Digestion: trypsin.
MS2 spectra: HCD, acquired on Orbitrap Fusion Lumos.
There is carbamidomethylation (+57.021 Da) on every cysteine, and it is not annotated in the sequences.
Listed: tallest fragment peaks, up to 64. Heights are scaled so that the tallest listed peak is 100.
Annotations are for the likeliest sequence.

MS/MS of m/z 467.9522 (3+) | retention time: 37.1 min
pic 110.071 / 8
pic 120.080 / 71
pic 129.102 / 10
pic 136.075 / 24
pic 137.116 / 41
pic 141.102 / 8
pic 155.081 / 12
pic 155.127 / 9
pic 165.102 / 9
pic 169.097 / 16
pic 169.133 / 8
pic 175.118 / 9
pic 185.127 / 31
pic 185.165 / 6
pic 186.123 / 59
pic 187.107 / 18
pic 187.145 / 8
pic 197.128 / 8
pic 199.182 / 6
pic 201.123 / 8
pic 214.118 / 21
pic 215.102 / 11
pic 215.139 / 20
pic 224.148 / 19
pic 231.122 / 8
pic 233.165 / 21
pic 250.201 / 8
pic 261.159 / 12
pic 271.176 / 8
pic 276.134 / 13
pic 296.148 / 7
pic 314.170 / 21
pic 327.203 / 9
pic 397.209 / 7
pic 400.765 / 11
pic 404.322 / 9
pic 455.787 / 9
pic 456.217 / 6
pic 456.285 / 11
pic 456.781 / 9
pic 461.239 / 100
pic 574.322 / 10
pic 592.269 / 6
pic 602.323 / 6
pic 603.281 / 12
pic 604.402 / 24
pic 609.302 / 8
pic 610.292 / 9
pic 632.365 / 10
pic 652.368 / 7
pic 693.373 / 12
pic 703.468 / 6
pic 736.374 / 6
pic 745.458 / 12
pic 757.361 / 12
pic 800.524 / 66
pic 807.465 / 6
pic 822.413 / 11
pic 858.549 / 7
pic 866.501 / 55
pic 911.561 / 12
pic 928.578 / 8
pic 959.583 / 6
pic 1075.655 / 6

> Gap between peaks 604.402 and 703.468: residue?
A residue mass of 99.068, that of valine (V), matches the observed gap of 99.066.

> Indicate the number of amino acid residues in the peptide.
12 residues long.

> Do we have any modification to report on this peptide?
Yes, the peptide is modified: a heavy SILAC label on K11 and a heavy SILAC label on K12.

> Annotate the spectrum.
155.127	y1
404.322	y3
604.402	y5
703.468	y6
800.524	y7
400.765	y7²⁺
928.578	y8
1075.655	y9
214.118	b2
327.203	b3
602.323	b5
137.116	y1-H2O
911.561	y8-NH3
455.787	y8-H2O²⁺
456.285	y8-NH3²⁺
186.123	a2
314.170	internal AEL
397.209	internal PVAE
120.080	imm F

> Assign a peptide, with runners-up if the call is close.
1. NVIFQPVAELK[Label:13C(6)15N(2)]K[Label:13C(6)15N(2)], very high

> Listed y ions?
y1, y3, y5, y6, y7, y8 and y9.

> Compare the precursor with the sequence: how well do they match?
Since the calculated m/z is 467.9527, the error works out to -1.0 ppm.

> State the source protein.
ATP-dependent 6-phosphofructokinase, platelet type (PFKP, Q01813), residues 726 to 737.